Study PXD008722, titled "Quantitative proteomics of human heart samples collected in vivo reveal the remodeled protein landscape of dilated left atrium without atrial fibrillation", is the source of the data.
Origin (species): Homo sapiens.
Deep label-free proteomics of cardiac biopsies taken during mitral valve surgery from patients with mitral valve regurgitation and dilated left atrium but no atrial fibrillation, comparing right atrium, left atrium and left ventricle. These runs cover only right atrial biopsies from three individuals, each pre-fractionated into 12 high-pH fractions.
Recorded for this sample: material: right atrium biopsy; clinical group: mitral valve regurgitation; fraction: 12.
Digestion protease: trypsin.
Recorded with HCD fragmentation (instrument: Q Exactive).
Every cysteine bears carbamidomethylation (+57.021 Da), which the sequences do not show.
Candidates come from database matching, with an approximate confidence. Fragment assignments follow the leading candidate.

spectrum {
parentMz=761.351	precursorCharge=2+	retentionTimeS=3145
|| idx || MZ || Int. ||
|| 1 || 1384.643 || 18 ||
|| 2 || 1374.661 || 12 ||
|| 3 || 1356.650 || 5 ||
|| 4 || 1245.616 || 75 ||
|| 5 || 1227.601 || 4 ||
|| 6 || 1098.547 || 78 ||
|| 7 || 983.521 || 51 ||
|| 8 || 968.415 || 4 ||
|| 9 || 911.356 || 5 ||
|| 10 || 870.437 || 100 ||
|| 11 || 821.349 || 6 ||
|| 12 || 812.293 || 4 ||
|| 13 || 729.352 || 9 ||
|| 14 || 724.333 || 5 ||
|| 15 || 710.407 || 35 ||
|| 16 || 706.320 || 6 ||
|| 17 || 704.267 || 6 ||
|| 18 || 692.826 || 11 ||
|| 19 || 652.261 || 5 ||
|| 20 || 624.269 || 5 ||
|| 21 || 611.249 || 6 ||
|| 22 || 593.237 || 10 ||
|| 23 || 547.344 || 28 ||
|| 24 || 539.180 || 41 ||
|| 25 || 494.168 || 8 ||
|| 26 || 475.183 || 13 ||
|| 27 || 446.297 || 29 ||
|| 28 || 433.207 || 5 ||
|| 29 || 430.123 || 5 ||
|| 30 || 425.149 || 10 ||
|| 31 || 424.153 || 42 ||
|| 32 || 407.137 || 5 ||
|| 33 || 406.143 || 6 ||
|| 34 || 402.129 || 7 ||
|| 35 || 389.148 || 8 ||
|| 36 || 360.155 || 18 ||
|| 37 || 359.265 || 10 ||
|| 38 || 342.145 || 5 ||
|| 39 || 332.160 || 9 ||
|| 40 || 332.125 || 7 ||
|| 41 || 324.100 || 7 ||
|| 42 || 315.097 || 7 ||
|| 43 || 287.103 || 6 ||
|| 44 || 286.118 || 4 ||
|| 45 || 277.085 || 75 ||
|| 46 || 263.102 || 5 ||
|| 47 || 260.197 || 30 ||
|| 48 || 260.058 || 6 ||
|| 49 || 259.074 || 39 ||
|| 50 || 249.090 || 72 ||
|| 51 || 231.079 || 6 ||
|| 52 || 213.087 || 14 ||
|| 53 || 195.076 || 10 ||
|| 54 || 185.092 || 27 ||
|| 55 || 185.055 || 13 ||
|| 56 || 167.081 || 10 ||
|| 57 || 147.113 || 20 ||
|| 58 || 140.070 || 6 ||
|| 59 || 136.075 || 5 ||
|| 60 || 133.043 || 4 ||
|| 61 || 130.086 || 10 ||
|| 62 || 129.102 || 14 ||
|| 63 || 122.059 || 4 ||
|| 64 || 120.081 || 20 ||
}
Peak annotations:
imm F: 120.081
y1-18: 129.102
y1-17: 130.086
imm C(cam): 133.043
imm Y: 136.075
y1: 147.113
b2-64: 213.087
a2: 249.090
b2-18: 259.074
y2: 260.197
int. FD: 263.102
b2: 277.085
int. CY: 324.100
y3: 359.265
b3-64: 360.155
int. DIC: 389.148
b3-18: 406.143
int. CYT-18: 407.137
b3: 424.153
int. CYT: 425.149
y4: 446.297
b4-64: 475.183
b4: 539.180
y5: 547.344
a5: 624.269
b5: 652.261
y6: 710.407
precursor-64^2: 729.352
b6: 812.293
y7: 870.437
b7-64: 911.356
y8: 983.521
y9: 1098.547
y10-18: 1227.601
y10: 1245.616
y11-18: 1356.650
y11: 1374.661
Match: M[+15.9949]EFDICYTSVLK (99%)
Monoisotopic mass: 1520.6891 Da; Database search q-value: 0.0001; Order not shown by the fragments: none